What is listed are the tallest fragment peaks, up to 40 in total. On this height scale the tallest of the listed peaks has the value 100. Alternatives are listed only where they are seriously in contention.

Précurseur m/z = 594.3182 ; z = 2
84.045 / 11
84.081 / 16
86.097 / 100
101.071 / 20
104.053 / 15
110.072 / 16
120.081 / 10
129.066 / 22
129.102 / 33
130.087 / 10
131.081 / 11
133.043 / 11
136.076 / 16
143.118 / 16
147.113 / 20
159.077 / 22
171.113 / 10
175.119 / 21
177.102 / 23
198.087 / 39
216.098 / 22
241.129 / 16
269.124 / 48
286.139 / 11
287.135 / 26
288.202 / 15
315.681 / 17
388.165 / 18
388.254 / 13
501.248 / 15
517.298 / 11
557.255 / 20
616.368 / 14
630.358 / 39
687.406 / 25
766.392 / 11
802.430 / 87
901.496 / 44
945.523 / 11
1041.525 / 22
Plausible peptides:
1) GASAVDAVEAAVK [confident]
PTMs: none
Elemental formula: C50H86N14O19
Calculated monoisotopic mass: 1186.6194 Da
Error: +2.1 ppm
Matched intensity: 60%
Backbone bonds with an ion: 9 of 12
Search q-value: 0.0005
Stretches of unproven order: G1-A2, A10-V12
Fragment matches:
84.05 imm E-H2O
84.08 imm K-NH3
101.07 a2
129.07 b2
129.10 y1-H2O
130.09 y1-NH3
131.08 internal-AS-CO
143.12 internal-AV-CO
147.11 y1
159.08 internal-AS
171.11 internal-AV
198.09 b3-H2O
216.10 b3
269.12 b4-H2O
286.14 internal-AVD
287.14 b4
388.25 y4
517.30 y5
616.37 y6
687.41 y7
802.43 y8
901.50 y9
1041.53 b12

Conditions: Sampled organism(s): Nematostella vectensis. Proteins were cut into peptides with trypsin. Which instrument? Q Exactive. These are deconvoluted peaks, so an ion of higher charge, the precursor included, can appear at its 1+ m/z.